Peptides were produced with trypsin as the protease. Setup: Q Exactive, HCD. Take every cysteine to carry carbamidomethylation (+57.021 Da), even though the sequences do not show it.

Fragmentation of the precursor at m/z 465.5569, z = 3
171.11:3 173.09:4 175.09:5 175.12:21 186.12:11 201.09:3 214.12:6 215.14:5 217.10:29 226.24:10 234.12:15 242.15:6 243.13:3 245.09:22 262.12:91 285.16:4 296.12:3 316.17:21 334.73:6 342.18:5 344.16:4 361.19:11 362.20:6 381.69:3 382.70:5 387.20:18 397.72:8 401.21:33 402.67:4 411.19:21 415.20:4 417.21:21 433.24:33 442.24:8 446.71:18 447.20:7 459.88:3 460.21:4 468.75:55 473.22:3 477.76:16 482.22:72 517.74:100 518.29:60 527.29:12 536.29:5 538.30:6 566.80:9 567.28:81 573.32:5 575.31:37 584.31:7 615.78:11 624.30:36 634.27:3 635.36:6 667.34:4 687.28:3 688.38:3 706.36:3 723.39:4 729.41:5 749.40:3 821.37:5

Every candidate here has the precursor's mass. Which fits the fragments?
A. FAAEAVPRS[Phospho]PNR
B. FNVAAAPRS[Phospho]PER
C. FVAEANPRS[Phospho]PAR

Option B: FNVAAAPRS[Phospho]PER.

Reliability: near certain, 99%
Fragment annotation: 171.11 -> int VA, 175.12 -> y1, 186.12 -> int NV-CO, 214.12 -> int NV, 234.12 -> a2, 242.15 -> int VAA, 245.09 -> b2-NH3, 262.12 -> b2, 285.16 -> int NVA, 344.16 -> b3-NH3, 361.19 -> b3, 362.20 -> y6-H3PO4 2+, 397.72 -> y7-H3PO4 2+, 401.21 -> y3, 402.67 -> y6-NH3 2+, 411.19 -> y6 2+, 415.20 -> b4-NH3, 433.24 -> y8-H3PO4 2+, 446.71 -> y7 2+, 459.88 -> prec-NH3 3+, 460.21 -> prec-NH3 3+ iso1, 468.75 -> y9-H3PO4 2+, 473.22 -> y8-H2O 2+, 482.22 -> y8 2+, 517.74 -> y9 2+, 518.29 -> y10-H3PO4 2+, 567.28 -> y10 2+, 575.31 -> y11-H3PO4 2+, 615.78 -> y11-NH3 2+, 624.30 -> y11 2+, 723.39 -> y6-H3PO4, 821.37 -> y6